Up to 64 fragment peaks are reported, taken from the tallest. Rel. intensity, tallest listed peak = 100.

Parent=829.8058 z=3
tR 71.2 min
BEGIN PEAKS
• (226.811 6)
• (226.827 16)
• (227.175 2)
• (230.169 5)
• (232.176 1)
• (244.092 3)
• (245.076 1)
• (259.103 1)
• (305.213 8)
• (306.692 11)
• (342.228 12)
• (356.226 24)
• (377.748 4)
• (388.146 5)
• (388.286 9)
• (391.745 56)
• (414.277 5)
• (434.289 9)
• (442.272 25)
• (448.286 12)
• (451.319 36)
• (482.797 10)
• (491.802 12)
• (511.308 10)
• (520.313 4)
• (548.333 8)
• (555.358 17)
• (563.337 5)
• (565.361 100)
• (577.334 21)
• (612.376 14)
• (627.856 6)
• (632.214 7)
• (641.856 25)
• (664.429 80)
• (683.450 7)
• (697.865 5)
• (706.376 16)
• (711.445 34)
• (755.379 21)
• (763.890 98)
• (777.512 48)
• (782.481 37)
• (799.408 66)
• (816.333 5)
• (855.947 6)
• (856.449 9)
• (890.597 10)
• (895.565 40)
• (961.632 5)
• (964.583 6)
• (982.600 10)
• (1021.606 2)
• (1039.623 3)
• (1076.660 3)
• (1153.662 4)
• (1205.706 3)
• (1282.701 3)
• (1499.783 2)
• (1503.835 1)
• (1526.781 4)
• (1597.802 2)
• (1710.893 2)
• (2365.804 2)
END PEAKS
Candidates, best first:
* (+304.21)-HIGVAISGNEEDALLVNK(+304.21) (99%)
Mods: a TMTpro tag on the N-terminus and a TMTpro tag on K18
Molecular formula: C97[13C]14H185N25[15N]4O34
Theoretical neutral mass: 2486.3990 Da
Mass error: -1.4 ppm
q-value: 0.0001
Neutral mass: 2486.396 Da
Stretches of unproven order: none
Assigned peaks:
227.175	int LL
244.092	int NE
245.076	int ED
259.103	int SGN
305.213	whole tag
306.692	b3^2
356.226	b4^2
388.146	int SGNE
391.745	b5^2
414.277	a1
434.289	y1-NH3
442.272	b1
448.286	b6^2
451.319	y1
482.797	b7-H2O^2
491.802	b7^2
511.308	b8-H2O^2
520.313	b8^2
548.333	y2-NH3
555.358	b2
565.361	y2
577.334	b9^2
612.376	b3
641.856	b10^2
664.429	y3
683.450	a4
697.865	b11-NH3^2
706.376	b11^2
711.445	b4
755.379	b12-NH3^2
763.890	b12^2
777.512	y4
782.481	b5
799.408	b13^2
855.947	b14^2
856.449	b14^2 isotope
890.597	y5
895.565	b6
961.632	y6
964.583	b7-H2O
982.600	b7
1021.606	b8-H2O
1039.623	b8
1076.660	y7
1153.662	b9
1205.706	y8
1282.701	b10
1526.781	b12
1597.802	b13
1710.893	b14

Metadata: Protein cleavage by trypsin. These spectra were measured on Orbitrap Fusion Lumos.